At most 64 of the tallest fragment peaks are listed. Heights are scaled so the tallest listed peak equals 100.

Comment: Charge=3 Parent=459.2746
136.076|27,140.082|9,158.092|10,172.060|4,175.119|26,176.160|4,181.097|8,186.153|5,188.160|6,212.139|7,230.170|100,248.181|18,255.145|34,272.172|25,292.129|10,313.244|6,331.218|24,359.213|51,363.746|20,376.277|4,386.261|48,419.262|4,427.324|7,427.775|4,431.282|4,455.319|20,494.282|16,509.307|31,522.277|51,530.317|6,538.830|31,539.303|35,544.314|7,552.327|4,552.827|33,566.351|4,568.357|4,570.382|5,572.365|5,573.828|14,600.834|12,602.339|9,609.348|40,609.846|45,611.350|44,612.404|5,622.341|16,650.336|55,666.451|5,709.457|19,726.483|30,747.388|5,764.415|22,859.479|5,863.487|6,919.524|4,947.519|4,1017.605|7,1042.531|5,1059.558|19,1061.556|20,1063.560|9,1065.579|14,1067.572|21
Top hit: (+229.16)-EYQPK(+229.16)PR (prob. 0.99)
Mods: a TMT 6/10/11-plex tag on the N-terminus and a TMT 6/10/11-plex tag on K5 | Monoisotopic mass: 1374.8025 Da | Share of listed intensity explained: 55% | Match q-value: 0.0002 | Protein match: Endophilin-A1 (Sh3gl2, O35179) | Organism: Rattus norvegicus | Precursor neutral mass: 1374.802 Da | Residues whose order the peaks leave open: none
Explained peaks:
136.076|27 <imm(Y)>,140.082|9 <unassigned>,158.092|10 <y1-NH3>,172.060|4 <unassigned>,175.119|26 <y1>,176.160|4 <unassigned>,181.097|8 <unassigned>,186.153|5 <unassigned>,188.160|6 <unassigned>,212.139|7 <unassigned>,230.170|100 <tag ion>,248.181|18 <unassigned>,255.145|34 <y2-NH3>,272.172|25 <y2>,292.129|10 <int. YQ>,313.244|6 <unassigned>,331.218|24 <a1>,359.213|51 <b1>,363.746|20 <y4++>,376.277|4 <unassigned>,386.261|48 <unassigned>,419.262|4 <y5-NH3++>,427.324|7 <int. PK(+229.16)-CO>,427.775|4 <y5++>,431.282|4 <unassigned>,455.319|20 <int. PK(+229.16)>,494.282|16 <a2>,509.307|31 <y6++>,522.277|51 <b2>,530.317|6 <unassigned>,538.830|31 <unassigned>,539.303|35 <unassigned>,544.314|7 <b5-NH3++>,552.327|4 <unassigned>,552.827|33 <b5++>,566.351|4 <unassigned>,568.357|4 <unassigned>,570.382|5 <unassigned>,572.365|5 <unassigned>,573.828|14 <unassigned>,600.834|12 <unassigned>,602.339|9 <unassigned>,609.348|40 <unassigned>,609.846|45 <unassigned>,611.350|44 <unassigned>,612.404|5 <y3-NH3>,622.341|16 <a3>,650.336|55 <b3>,666.451|5 <unassigned>,709.457|19 <y4-NH3>,726.483|30 <y4>,747.388|5 <b4>,764.415|22 <unassigned>,859.479|5 <unassigned>,863.487|6 <unassigned>,919.524|4 <unassigned>,947.519|4 <unassigned>,1017.605|7 <y6>,1042.531|5 <unassigned>,1059.558|19 <unassigned>,1061.556|20 <unassigned>,1063.560|9 <unassigned>,1065.579|14 <unassigned>,1067.572|21 <unassigned>

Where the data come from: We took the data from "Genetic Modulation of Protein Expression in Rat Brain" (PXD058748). Taxonomy: Rattus norvegicus. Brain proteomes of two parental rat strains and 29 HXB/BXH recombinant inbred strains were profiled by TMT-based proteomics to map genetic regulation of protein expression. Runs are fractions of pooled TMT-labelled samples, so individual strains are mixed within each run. Conditions of this sample: material: whole brain. The proteins were cleaved with trypsin. The measurements used Orbitrap Fusion as the mass spectrometer and HCD for fragmentation.